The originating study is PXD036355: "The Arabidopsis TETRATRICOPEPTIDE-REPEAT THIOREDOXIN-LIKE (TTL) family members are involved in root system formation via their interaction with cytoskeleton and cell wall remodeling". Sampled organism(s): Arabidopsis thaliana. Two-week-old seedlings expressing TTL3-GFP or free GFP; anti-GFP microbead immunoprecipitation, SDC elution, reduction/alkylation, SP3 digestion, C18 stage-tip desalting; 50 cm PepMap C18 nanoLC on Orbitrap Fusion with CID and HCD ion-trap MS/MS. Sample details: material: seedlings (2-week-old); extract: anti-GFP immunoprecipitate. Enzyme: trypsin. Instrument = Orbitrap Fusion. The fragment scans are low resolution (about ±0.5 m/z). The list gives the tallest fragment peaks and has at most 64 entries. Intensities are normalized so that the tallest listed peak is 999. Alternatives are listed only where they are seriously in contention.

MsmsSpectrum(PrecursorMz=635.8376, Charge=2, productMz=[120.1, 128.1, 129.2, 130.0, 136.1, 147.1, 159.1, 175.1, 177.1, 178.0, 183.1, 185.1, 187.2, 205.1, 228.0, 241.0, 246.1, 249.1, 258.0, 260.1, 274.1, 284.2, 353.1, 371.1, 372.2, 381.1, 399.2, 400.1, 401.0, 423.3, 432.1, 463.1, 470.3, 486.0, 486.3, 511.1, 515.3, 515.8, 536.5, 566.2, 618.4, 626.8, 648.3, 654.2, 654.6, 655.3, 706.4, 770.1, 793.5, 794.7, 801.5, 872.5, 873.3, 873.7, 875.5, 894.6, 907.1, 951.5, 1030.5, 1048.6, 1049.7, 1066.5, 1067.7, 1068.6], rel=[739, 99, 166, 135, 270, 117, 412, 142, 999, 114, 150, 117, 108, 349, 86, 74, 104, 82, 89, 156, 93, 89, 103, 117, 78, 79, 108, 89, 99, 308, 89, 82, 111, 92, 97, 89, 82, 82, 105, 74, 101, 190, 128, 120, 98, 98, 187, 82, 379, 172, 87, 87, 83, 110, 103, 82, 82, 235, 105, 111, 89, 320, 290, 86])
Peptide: GFDGTSGLLYLK
Estimated confidence: firm, 99%
Modified residues: none; Theoretical neutral mass: 1269.6605 Da; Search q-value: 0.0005; Measured neutral mass: 1269.661 Da; Order not shown by the fragments: G1-F2, G7-L9
Matched peaks: imm F = 120.1, y1-H2O = 129.2, imm Y = 136.1, y1 = 147.1, a2 = 177.1, b2 = 205.1, y2 = 260.1, y3 = 423.3, precursor-H2O 2+ = 626.8, y6 = 706.4, y7 = 793.5, y8 = 894.6, y9 = 951.5, y10-H2O = 1048.6, y10-H2O M+1 = 1049.7, y10 = 1066.5